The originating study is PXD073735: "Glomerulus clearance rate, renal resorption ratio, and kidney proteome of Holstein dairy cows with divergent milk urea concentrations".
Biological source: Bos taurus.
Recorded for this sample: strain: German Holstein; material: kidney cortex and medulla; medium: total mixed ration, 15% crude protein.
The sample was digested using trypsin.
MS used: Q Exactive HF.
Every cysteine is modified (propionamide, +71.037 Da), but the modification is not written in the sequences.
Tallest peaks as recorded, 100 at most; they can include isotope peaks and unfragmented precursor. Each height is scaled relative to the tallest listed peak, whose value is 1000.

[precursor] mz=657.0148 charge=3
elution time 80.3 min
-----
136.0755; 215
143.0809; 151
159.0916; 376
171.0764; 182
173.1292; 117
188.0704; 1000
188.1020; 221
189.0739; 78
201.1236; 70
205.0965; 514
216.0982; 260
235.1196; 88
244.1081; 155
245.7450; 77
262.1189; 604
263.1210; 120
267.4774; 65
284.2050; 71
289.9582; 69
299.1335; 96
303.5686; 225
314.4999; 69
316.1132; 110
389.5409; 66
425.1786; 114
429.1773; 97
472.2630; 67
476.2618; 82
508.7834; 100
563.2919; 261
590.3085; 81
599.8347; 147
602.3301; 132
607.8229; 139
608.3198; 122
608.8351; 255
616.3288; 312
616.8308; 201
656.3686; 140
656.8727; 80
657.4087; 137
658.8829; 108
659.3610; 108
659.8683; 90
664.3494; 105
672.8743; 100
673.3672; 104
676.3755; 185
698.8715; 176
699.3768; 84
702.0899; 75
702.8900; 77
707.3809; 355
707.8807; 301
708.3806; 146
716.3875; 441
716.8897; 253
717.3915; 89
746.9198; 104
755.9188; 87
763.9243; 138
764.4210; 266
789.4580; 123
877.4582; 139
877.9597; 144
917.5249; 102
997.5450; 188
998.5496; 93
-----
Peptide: NTTLNRPLSPHISIYGW 0.99
Explained intensity: 56%
Bond coverage: 8 of 16
Protein match: Succinate dehydrogenase cytochrome b560 subunit, mitochondrial (SDHC, P35720)
Protein positions: 45-61
Protein's organism: Bos taurus
Termini: one end was not made by the enzyme
Order not shown by the fragments: N1-T2, T3-S9, P10-H11
Peak assignments: [(205.0965, "y1"), (262.1189, "y2"), (425.1786, "y3"), (877.4582, "y15(2+)"), (216.0982, "b2"), (997.5450, "b9"), (616.3288, "b11(2+)"), (672.8743, "b12(2+)"), (716.3875, "b13(2+)"), (244.1081, "y2-18"), (299.1335, "b3-18"), (607.8229, "b11-17(2+)"), (664.3494, "b12-17(2+)"), (707.3809, "b13-18(2+)"), (763.9243, "b14-18(2+)"), (764.4210, "b14-17(2+)"), (188.1020, "a2"), (173.1292, "LS-28 internal"), (201.1236, "LS internal"), (235.1196, "PH internal"), (136.0755, "imm(Y)"), (159.0916, "imm(W)"), (263.1210, "y2 iso1"), (608.3198, "b11-17(2+) iso1"), (616.8308, "b11(2+) iso1"), (707.8807, "b13-18(2+) iso1"), (708.3806, "b13-18(2+) iso2"), (716.8897, "b13(2+) iso1"), (717.3915, "b13(2+) iso2"), (877.9597, "y15(2+) iso1"), (998.5496, "b9 iso1")]